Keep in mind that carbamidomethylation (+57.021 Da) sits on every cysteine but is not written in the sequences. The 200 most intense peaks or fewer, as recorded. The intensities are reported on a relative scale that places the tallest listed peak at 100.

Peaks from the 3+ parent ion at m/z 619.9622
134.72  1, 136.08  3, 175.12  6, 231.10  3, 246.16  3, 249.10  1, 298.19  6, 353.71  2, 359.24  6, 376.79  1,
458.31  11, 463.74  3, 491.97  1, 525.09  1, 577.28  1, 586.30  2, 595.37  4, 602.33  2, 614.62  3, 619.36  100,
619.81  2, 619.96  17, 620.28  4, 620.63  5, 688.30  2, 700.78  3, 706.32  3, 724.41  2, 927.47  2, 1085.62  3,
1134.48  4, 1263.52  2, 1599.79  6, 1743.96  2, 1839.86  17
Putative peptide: EEYRQPESDEHVIAR
Reliability: almost certain
Competing matches: none
Formula: C78H120N24O29
Precursor error: -0.3 ppm
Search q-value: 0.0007
Peak identities:
- 136.08: imm(Y)
- 175.12: y1
- 231.10: a2
- 246.16: y2
- 298.19: y5^2
- 353.71: y6-18^2
- 359.24: y3
- 458.31: y4
- 463.74: y8^2
- 595.37: y5
- 619.96: precursor^3
- 688.30: b5-18
- 706.32: b5
- 724.41: y6
- 1134.48: b9
- 1263.52: b10
- 1599.79: y13

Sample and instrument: Sample source (organism): Pseudomonas aeruginosa BWHPSA046. Recorded for this sample: strain: PAO1; material: total cell lysate; extract: streptavidin enrichment of desthiobiotin-clicked proteins. Protein digestion was performed with trypsin. Spectra were acquired on Q Exactive Plus. Note that fragments of known charge are reported as if singly charged.